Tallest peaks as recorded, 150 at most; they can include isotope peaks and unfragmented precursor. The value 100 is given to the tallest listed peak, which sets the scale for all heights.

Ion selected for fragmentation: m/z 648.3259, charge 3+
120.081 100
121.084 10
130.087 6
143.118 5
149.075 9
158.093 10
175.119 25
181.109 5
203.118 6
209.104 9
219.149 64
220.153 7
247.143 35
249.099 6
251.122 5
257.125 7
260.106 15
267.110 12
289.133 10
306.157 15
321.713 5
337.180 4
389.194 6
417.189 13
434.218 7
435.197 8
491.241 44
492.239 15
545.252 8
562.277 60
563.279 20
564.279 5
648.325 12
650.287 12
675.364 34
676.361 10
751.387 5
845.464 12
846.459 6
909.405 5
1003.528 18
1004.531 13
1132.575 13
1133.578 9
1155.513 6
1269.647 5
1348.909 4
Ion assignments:
mz,ion
175.119,y1
306.157,y2
434.218,y4
491.241,y5
562.277,y6
675.364,y7
845.464,y9
1003.528,y11
1132.575,y12
1269.647,y13
247.143,b2
1155.513,b11
158.093,y1-NH3
289.133,y2-NH3
417.189,y4-NH3
209.104,y4-NH3++
545.252,y6-NH3
219.149,a2
648.325,p+++
249.099,int(HE-H2O)
257.125,int(AGGA)
260.106,int(MQ)
267.110,int(HE)
435.197,int(PAHE)
120.081,immonium F
121.084,immonium F isotope
220.153,a2 isotope
563.279,y6 isotope
564.279,y6 2nd isotope
676.361,y7 isotope
846.459,y9 isotope
1004.531,y11 isotope
1133.578,y12 isotope
Proposed sequence: VFMQPAHEGTGIIAGGAMR (high, 99%)
PTMs: none | Calculated monoisotopic mass: 1941.9553 Da | Precursor mass error: +0.3 ppm | Share of listed intensity explained: 87% | Bonds covered: 12 of 18 | Source protein: Small ribosomal subunit protein uS5 (rpsE, B4F1K1) | Protein positions: 94-112 | Observed mass: 1941.956 Da | Stretches of unproven order: V1-F2, M3-A6, G9-T10, G16-A17

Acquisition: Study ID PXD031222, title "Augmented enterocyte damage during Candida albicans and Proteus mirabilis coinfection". Species listed for the study: Candida albicans and Proteus mirabilis HI4320. Sample conditions: strain: HI4320; medium: KBM cell culture medium; treatment: none (unconditioned medium); time: 5 h. Protein digestion was performed with trypsin. Note that the instrument was Q Exactive HF.